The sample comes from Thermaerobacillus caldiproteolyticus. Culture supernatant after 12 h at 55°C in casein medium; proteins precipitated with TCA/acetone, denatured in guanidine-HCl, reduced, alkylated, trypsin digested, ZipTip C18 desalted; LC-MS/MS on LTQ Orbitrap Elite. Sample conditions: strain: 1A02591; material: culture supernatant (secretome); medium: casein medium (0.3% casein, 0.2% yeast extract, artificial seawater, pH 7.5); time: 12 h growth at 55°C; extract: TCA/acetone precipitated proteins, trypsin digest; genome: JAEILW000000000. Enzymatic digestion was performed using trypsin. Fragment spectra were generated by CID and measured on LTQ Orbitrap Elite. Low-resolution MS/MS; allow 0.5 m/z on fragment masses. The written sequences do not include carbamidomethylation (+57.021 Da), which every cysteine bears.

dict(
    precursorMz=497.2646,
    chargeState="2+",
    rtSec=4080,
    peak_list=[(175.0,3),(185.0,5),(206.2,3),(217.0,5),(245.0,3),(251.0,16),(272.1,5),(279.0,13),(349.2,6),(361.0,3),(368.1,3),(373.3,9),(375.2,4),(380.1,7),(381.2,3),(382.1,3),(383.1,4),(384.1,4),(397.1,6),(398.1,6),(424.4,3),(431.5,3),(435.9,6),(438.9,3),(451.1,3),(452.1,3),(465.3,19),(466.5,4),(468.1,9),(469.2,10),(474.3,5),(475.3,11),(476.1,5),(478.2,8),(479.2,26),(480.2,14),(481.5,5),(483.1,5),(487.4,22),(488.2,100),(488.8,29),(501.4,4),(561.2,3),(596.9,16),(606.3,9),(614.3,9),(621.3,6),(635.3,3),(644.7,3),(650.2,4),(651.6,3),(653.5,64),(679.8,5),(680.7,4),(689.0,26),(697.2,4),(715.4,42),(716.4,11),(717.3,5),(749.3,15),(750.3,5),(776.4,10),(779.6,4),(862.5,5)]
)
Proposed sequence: MFTIQTPR
Confidence: firm, 99%
Modifications: none; Theoretical neutral mass: 992.5113 Da; Precursor error: +3.3 ppm; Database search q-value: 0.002; Protein match: DUF1795 domain-containing protein (HNR31_001470, A0A7V9Z639); Species: Thermaerobacillus caldiproteolyticus; Cleavage: one end was not made by the enzyme; Order not fixed by the main ion series: I4-Q5
Identified fragments: prec-18^2+ at 488.2 | y6 at 715.4 | a2 at 251.0 | b2 at 279.0 | y6 13C at 716.4 | b4-18 at 475.3 | y3 at 373.3 | y5 at 614.3 | b3 at 380.1 | b5 at 621.3 | y7 at 862.5 | y2 at 272.1 | y1 at 175.0